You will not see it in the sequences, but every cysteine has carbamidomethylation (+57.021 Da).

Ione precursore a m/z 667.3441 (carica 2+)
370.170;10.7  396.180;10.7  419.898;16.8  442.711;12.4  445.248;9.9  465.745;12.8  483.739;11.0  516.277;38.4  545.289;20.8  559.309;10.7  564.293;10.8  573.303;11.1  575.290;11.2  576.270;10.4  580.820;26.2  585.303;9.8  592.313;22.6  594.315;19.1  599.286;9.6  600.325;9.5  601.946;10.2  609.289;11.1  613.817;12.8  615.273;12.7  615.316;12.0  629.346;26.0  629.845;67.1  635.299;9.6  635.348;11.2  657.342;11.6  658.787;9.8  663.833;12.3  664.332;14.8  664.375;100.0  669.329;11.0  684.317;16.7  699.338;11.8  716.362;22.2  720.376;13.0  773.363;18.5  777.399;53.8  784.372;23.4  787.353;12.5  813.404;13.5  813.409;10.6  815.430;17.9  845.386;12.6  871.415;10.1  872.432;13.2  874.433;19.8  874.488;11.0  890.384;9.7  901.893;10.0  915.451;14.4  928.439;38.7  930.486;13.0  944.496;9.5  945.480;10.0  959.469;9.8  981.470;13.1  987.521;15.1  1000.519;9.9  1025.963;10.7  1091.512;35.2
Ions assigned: 874.488 [y(8)] | 559.309 [y(10)(2+)] | 773.363 [b(7)] | 872.432 [b(8)] | 959.469 [b(9)] | 615.316 [y(11)-NH3(2+)]
Ranked matches:
- SEDKEALVSEVK (fairly high, 90%)
Elemental formula: C56H96N14O23 | Precursor error: -2.7 ppm | Bonds covered: 5 of 11 | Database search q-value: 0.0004 | Neutral mass: 1332.674 Da | Stretches of unproven order: S1-E2, D3-K4, E5-L7, E10-K12

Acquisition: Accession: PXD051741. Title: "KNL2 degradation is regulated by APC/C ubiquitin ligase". Sampled organism(s): Arabidopsis thaliana. The sample: extract: IgG bead affinity purification, in-gel tryptic digest. Proteolysis was carried out with trypsin. Acquisition instrument: maXis.